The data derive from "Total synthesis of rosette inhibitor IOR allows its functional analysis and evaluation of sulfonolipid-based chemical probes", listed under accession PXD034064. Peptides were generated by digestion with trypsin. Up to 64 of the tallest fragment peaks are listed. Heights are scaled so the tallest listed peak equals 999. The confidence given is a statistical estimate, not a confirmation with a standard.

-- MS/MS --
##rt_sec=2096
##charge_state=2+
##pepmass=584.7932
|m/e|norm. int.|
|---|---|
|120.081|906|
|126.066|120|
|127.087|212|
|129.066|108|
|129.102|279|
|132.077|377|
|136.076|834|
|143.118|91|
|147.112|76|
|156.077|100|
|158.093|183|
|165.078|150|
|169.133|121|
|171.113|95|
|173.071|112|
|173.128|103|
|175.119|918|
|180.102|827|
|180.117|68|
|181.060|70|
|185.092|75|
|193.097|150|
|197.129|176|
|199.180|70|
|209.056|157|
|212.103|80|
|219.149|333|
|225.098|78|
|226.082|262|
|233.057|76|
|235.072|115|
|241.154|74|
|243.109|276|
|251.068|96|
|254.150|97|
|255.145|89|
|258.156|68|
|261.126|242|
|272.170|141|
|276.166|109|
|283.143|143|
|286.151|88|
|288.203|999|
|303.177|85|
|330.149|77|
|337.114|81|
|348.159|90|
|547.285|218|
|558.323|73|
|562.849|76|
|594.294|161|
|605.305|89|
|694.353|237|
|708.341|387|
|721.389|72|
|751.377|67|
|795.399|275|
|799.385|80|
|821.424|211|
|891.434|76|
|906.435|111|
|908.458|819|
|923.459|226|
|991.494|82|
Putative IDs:
  LM[Oxidation]SLNYQQR	confident
Chemical formula: C49H81N15O16S
Mass error: +1.0 ppm
Intensity explained: 33%
Bonds covered: 6 of 8
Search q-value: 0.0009
Observed mass: 1167.572 Da
Order not fixed by the main ion series: L1-M2, Y6-Q7
Interpreted peaks: 175.12 is y1 | 303.18 is y2 | 594.29 is y4 | 708.34 is y5 | 821.42 is y6 | 908.46 is y7 | 261.13 is b2 | 348.16 is b3 | 158.09 is y1-NH3 | 286.15 is y2-NH3 | 891.43 is y7-NH3 | 991.49 is y8-CH4SO | 197.13 is b2-CH4SO | 330.15 is b3-H2O | 136.08 is Imm-Y